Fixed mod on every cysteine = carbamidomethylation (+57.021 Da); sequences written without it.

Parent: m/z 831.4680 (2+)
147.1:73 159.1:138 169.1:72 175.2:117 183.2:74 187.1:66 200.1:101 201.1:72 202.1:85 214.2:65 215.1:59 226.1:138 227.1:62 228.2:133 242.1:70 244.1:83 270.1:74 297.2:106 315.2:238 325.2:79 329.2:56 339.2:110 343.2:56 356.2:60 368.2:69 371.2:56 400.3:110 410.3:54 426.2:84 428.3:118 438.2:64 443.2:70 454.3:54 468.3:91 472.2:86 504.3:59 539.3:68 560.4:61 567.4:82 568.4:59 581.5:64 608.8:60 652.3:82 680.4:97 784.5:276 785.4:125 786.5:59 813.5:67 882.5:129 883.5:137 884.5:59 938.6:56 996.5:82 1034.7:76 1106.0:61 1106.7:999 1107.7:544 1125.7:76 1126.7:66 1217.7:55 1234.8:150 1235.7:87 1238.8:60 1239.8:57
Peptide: ISNLQPATTYIVSVR [0.90]
Mods: none | Chemical formula: C74H124N20O23 | Calculated mass: 1660.9148 Da | Error: +4.0 ppm | Cleavages seen: 6 of 14 | From protein: Fibronectin type-III domain-containing protein (Tb09.160.0650, Q38FX4) | Organism: Trypanosoma brucei | Measured neutral mass: 1660.921 Da | Order not fixed by the main ion series: I1-S2, P6-A7, T8-V14
Peak assignments: 1106.7 [y10], 1107.7 [y10 M+1], 315.2 [b3], 1234.8 [y11], 428.3 [b4], 175.2 [y1], 400.3 [a4], 297.2 [b3-H2O], 1235.7 [y11 M+1], 183.2 [b2-H2O], 201.1 [b2], 443.2 [y4-NH3], 539.3 [b5-NH3], 343.2 [y3-H2O], 938.6 [y8], 1217.7 [y11-NH3], 410.3 [b4-H2O]

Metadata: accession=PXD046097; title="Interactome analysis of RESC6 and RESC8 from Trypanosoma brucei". In terms of species, the sample is from Trypanosoma brucei. Recorded for this sample: strain: procyclic form 29-13; material: mitochondrial extract; extract: streptavidin pulldown of biotinylated proteins; genotype: RESC8-TurboID, RESC14 RNAi. Proteolysis was carried out with trypsin. Fragmentation by HCD; spectra measured on Orbitrap Fusion Lumos. Fragments were measured at unit resolution, so match them within 0.5 m/z.